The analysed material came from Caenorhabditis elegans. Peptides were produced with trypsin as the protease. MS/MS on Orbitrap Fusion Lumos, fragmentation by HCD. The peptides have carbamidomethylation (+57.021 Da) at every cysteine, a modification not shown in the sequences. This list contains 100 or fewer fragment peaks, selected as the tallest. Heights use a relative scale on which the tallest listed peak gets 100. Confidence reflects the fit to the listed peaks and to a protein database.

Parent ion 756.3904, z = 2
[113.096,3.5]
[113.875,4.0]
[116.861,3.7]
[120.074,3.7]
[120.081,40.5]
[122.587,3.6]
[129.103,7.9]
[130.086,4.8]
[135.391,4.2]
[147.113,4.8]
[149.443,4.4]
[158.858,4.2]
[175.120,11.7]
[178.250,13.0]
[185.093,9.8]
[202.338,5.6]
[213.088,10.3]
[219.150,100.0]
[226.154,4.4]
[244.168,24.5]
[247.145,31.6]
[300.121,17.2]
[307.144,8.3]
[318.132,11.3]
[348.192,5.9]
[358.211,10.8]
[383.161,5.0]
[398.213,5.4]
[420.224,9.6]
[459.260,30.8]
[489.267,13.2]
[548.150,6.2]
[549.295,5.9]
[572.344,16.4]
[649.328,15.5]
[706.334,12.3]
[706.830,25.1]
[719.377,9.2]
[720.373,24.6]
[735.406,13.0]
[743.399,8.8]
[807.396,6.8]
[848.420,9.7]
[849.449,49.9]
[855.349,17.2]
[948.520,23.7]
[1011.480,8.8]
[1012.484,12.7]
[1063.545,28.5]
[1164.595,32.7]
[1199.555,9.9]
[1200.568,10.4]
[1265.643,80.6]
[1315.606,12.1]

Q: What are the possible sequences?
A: FVTTDVNYITNPK (0.99)

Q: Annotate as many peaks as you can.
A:
ion	m/z
imm. F	120.081
y1-H2O	129.103
y1-NH3	130.086
y1	147.113
a2	219.150
y2-H2O	226.154
y2	244.168
b2	247.145
int. TTD-H2O	300.121
int. TTD	318.132
b3	348.192
y3	358.211
y4	459.260
y5	572.344
y6	735.406
y7	849.449
y8	948.520
y9	1063.545
y10	1164.595
y11	1265.643

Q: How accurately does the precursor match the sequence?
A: m/z calculated: 756.3907. Resulting error: -0.3 ppm.

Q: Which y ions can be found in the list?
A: y1, y2, y3, y4, y5, y6, y7, y8, y9, y10 and y11.